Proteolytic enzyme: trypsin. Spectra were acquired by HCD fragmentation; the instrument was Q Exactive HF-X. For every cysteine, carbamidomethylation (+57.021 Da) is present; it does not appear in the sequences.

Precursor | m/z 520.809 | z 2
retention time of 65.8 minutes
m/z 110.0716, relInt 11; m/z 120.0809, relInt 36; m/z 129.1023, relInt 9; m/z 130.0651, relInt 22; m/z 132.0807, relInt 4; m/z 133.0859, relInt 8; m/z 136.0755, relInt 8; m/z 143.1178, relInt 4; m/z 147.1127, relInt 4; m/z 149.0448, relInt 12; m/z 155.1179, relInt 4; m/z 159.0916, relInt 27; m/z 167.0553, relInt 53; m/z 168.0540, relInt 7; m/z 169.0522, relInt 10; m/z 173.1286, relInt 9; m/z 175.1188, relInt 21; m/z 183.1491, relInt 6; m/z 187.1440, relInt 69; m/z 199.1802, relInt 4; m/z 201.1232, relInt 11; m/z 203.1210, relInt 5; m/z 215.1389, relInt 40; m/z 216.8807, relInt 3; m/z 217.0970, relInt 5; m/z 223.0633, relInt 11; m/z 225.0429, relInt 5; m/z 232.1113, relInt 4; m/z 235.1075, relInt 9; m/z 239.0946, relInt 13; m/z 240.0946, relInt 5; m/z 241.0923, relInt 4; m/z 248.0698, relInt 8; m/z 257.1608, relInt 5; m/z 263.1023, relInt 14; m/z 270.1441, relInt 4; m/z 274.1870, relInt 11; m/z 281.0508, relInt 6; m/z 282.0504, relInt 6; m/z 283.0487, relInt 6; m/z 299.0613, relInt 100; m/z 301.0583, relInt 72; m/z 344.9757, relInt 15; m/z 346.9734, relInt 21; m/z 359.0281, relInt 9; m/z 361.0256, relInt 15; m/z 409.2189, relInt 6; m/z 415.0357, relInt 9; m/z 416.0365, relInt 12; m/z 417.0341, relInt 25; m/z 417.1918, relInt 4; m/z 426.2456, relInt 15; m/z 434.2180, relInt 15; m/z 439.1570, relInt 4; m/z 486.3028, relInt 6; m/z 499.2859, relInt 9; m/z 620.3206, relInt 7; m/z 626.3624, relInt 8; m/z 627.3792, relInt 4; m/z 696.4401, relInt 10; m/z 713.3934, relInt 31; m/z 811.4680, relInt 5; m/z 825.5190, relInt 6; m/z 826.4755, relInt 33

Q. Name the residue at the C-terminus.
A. R = arginine.

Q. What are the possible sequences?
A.
1) TLISSLPGPR (near certain)

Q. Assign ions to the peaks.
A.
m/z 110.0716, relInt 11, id unknown; m/z 120.0809, relInt 36, id unknown; m/z 129.1023, relInt 9, id unknown; m/z 130.0651, relInt 22, id unknown; m/z 132.0807, relInt 4, id unknown; m/z 133.0859, relInt 8, id unknown; m/z 136.0755, relInt 8, id unknown; m/z 143.1178, relInt 4, id unknown; m/z 147.1127, relInt 4, id unknown; m/z 149.0448, relInt 12, id unknown; m/z 155.1179, relInt 4, id unknown; m/z 159.0916, relInt 27, id unknown; m/z 167.0553, relInt 53, id unknown; m/z 168.0540, relInt 7, id unknown; m/z 169.0522, relInt 10, id unknown; m/z 173.1286, relInt 9, id unknown; m/z 175.1188, relInt 21, id y1; m/z 183.1491, relInt 6, id unknown; m/z 187.1440, relInt 69, id a2; m/z 199.1802, relInt 4, id unknown; m/z 201.1232, relInt 11, id unknown; m/z 203.1210, relInt 5, id unknown; m/z 215.1389, relInt 40, id b2; m/z 216.8807, relInt 3, id unknown; m/z 217.0970, relInt 5, id unknown; m/z 223.0633, relInt 11, id unknown; m/z 225.0429, relInt 5, id unknown; m/z 232.1113, relInt 4, id unknown; m/z 235.1075, relInt 9, id unknown; m/z 239.0946, relInt 13, id unknown; m/z 240.0946, relInt 5, id unknown; m/z 241.0923, relInt 4, id unknown; m/z 248.0698, relInt 8, id unknown; m/z 257.1608, relInt 5, id unknown; m/z 263.1023, relInt 14, id unknown; m/z 270.1441, relInt 4, id unknown; m/z 274.1870, relInt 11, id unknown; m/z 281.0508, relInt 6, id unknown; m/z 282.0504, relInt 6, id unknown; m/z 283.0487, relInt 6, id unknown; m/z 299.0613, relInt 100, id unknown; m/z 301.0583, relInt 72, id unknown; m/z 344.9757, relInt 15, id unknown; m/z 346.9734, relInt 21, id unknown; m/z 359.0281, relInt 9, id unknown; m/z 361.0256, relInt 15, id unknown; m/z 409.2189, relInt 6, id y4-NH3; m/z 415.0357, relInt 9, id unknown; m/z 416.0365, relInt 12, id unknown; m/z 417.0341, relInt 25, id unknown; m/z 417.1918, relInt 4, id unknown; m/z 426.2456, relInt 15, id y4; m/z 434.2180, relInt 15, id unknown; m/z 439.1570, relInt 4, id unknown; m/z 486.3028, relInt 6, id unknown; m/z 499.2859, relInt 9, id unknown; m/z 620.3206, relInt 7, id unknown; m/z 626.3624, relInt 8, id y6; m/z 627.3792, relInt 4, id unknown; m/z 696.4401, relInt 10, id unknown; m/z 713.3934, relInt 31, id y7; m/z 811.4680, relInt 5, id unknown; m/z 825.5190, relInt 6, id unknown; m/z 826.4755, relInt 33, id y8

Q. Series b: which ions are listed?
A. b2.